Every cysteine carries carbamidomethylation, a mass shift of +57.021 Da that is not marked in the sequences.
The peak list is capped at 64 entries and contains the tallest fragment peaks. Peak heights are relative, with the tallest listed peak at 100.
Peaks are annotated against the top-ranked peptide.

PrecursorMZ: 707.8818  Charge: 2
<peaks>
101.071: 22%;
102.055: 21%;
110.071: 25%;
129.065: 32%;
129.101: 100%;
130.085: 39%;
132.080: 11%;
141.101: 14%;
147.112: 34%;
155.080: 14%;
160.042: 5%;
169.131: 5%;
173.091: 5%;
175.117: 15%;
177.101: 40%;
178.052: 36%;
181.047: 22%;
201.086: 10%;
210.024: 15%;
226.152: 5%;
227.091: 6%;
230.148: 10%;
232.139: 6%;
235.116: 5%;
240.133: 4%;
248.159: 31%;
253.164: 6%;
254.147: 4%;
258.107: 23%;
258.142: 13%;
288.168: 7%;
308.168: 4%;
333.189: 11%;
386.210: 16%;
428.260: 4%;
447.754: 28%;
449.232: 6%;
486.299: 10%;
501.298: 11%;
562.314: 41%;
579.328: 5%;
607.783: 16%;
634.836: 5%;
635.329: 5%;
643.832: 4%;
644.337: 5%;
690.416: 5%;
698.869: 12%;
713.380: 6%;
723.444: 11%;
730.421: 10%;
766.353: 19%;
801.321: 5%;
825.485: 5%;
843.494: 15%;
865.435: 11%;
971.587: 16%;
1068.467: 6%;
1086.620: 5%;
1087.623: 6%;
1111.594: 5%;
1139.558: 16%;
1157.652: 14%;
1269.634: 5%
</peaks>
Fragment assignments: {"y1 +K": 147.11, "y6": 730.42, "y7 +I": 843.49, "y8 +K": 971.59, "y8++": 486.30, "y9 +D": 1086.62, "y10 +A": 1157.65, "y10++": 579.33, "b2 +GA": 129.07, "b3 +E": 258.11, "b12++": 634.84, "y1-H2O": 129.10, "y1-NH3": 130.09, "y2-H2O": 258.14, "y6-NH3": 713.38, "y7-H2O": 825.49, "y11-NH3++": 635.33, "a2": 101.07, "parent-H2O++": 698.87, "E immonium": 102.06, "y9 iso1": 1087.62}
Best match: GAEADKIRGQLEK [secure]
Calculated monoisotopic mass: 1413.7576 Da; Precursor error: -6.0 ppm; Bonds covered: 7 of 12; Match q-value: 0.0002; Protein's organism: Streptomyces coelicolor

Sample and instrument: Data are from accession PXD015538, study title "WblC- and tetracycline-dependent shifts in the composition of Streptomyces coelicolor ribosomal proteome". Material from Streptomyces coelicolor A3(2) was analysed. Proteolytic enzyme: trypsin. The fragmentation method was HCD, and the measurements were made on Q Exactive.